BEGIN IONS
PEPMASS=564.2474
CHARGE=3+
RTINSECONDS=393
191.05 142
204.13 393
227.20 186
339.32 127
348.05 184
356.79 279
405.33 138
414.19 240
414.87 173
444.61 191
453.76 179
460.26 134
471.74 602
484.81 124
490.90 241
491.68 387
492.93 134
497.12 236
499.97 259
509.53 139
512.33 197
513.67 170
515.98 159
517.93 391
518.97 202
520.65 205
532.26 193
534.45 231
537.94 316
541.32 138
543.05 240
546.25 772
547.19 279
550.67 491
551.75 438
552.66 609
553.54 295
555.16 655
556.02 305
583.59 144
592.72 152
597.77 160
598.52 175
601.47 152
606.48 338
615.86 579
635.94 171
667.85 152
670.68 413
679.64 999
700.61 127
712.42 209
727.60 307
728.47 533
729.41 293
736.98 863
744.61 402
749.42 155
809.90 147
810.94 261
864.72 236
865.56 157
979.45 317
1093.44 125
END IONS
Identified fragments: 191.05 a2, 204.13 y2, 356.79 y6^2+, 414.19 y7^2+, 471.74 y8^2+, 550.67 y10^2+, 598.52 y5, 679.64 y12^2+ or b12^2+, 712.42 y6, 736.98 y13^2+, 744.61 b13^2+, 749.42 b7, 979.45 b9, 1093.44 b10
Interpretation: AFDKETGN[Deamidated]DNHQEGK
Posterior probability: 0.95
PTMs: deamidation on N8
Elemental formula: C69H103N21O29
Calculated mass: 1689.7231 Da
Cleavages seen: 7 of 14
From protein: Chaperone protein DnaJ (dnaJ, A0A4P9CCK5)
Organism: Eubacterium maltosivorans

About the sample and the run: Species sampled: Eubacterium maltosivorans. Cleaved with trypsin. The peptide ions were fragmented by CID; the mass spectrometer was LTQ Orbitrap. Low-resolution MS/MS; allow 0.5 m/z on fragment masses.